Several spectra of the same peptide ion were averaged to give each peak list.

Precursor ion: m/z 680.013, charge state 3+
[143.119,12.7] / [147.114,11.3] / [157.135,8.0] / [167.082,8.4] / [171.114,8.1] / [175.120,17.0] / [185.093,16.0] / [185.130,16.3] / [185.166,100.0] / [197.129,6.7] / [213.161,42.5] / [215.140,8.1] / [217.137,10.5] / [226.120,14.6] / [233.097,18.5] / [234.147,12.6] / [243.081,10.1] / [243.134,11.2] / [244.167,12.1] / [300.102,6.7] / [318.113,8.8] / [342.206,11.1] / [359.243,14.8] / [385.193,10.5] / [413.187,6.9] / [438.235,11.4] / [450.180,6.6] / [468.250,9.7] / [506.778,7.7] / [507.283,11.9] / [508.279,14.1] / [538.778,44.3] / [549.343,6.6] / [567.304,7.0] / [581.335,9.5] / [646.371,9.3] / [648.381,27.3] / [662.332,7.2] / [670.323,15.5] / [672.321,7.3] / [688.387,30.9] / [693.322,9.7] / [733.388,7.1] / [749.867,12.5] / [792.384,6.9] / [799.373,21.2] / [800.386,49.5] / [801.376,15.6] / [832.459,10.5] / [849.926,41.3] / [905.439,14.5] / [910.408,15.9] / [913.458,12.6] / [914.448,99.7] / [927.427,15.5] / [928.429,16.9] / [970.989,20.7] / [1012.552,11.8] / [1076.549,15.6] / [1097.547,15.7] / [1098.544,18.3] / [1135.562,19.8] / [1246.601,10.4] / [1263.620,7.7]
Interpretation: VINGFMIQGGGFEPGMKQK - fairly confident, 90%
Mods: none; Formula: C91H144N24O25S2; Theoretical neutral mass: 2037.0176 Da; Protein: Peptidyl-prolyl cis-trans isomerase B (ppiB, P23869); Location: 44-62; Residues whose order the peaks leave open: V1-I2, N3-M6, G9-E13, P14-Q18
Assigned peaks: {"a2": 185.166, "b2": 213.161, "y6": 688.387, "y11": 1135.562, "y17^2+": 913.458, "y1": 147.114, "y12-17": 1246.601, "y12": 1263.620, "b6": 662.332, "internal NGFM": 450.180}

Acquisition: Source organism: Escherichia coli. Fragmentation technique: HCD.